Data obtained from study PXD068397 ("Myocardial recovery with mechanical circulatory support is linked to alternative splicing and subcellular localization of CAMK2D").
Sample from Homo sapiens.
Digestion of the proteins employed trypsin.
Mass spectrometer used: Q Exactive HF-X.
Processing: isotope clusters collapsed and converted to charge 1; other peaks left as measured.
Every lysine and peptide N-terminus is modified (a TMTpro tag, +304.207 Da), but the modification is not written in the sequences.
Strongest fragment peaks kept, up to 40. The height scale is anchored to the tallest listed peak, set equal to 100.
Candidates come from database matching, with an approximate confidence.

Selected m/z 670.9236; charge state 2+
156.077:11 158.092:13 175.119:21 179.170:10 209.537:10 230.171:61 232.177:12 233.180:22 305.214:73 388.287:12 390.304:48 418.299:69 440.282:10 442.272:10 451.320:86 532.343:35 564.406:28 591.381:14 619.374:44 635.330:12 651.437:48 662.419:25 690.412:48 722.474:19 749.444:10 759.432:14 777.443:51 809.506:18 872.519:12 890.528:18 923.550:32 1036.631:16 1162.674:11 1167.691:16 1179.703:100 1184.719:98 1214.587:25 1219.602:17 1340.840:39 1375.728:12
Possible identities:
1. LNSASLK [0.99]
Modifications: only the fixed ones; Monoisotopic mass: 1339.8320 Da; Precursor error: +0.4 ppm; Bond coverage: 6 of 6; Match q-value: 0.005; Organism: Homo sapiens; Neutral mass: 1339.833 Da; Residues the ladder does not order: none
Ions assigned:
451.320,y1
564.406,y2
651.437,y3
722.474,y4
809.506,y5
923.550,y6
418.299,b1
532.343,b2
619.374,b3
690.412,b4
777.443,b5
890.528,b6
759.432,b5-H2O
872.519,b6-H2O
390.304,a1
591.381,a3
662.419,a4
749.444,a5
1340.840,p
305.214,tag ion